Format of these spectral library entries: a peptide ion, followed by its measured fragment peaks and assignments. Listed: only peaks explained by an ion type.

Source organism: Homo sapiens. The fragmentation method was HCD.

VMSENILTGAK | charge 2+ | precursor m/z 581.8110
129.102 ... 7 <y1-18>
130.087 ... 2 <y1-17>
147.113 ... 8 <y1>
191.085 ... 4 <MS-28 internal>
200.140 ... 3 <y2-18>
203.122 ... 100 <a2>
215.139 ... 10 <LT internal>
217.082 ... 6 <SE internal>
218.150 ... 3 <y2>
219.079 ... 4 <MS internal>
228.134 ... 6 <NI internal>
231.116 ... 16 <b2>
258.144 ... 3 <y3-17>
275.172 ... 16 <y3>
331.125 ... 19 <SEN internal>
341.217 ... 3 <NIL internal>
376.219 ... 31 <y4>
444.208 ... 15 <SENI internal>
471.294 ... 3 <y5-18>
489.304 ... 30 <y5>
602.389 ... 10 <y6>
699.399 ... 4 <y7-17>
716.433 ... 16 <y7>
914.488 ... 9 <y9-18>
932.506 ... 74 <y9>
1063.547 ... 17 <y10>
Conf.: confident